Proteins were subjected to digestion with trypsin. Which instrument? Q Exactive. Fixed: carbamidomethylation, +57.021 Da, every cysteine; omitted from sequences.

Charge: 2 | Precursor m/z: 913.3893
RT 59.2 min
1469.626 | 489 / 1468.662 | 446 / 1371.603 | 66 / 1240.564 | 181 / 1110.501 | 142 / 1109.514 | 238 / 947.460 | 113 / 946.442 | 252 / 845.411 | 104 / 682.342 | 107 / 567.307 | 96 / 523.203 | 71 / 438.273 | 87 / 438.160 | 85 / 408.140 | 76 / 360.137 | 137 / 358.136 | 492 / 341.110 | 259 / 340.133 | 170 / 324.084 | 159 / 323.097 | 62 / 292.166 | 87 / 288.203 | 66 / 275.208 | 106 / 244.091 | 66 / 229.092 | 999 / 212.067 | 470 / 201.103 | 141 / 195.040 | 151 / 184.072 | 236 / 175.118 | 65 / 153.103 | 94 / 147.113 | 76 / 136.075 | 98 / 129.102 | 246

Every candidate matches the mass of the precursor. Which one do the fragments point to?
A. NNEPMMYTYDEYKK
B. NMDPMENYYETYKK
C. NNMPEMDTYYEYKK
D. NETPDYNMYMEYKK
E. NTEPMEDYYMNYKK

Choice A (NNEPMMYTYDEYKK). Matches among the b and y ions: 13 for A, 3 for B, 8 for C, 5 for D and 3 for E.

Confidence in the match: 99%
Matched peaks: 147.113 [y1], 275.208 [y2], 438.273 [y3], 567.307 [y4], 682.342 [y5], 845.411 [y6], 946.442 [y7], 1109.514 [y8], 1240.564 [y9], 1371.603 [y10], 1468.662 [y11], 229.092 [b2], 358.136 [b3], 129.102 [y1-H2O], 212.067 [b2-NH3], 341.110 [b3-NH3], 438.160 [b4-NH3], 244.091 [int NE], 292.166 [int YK], 408.140 [int YDE], 523.203 [int PMMY], 136.075 [Imm-Y]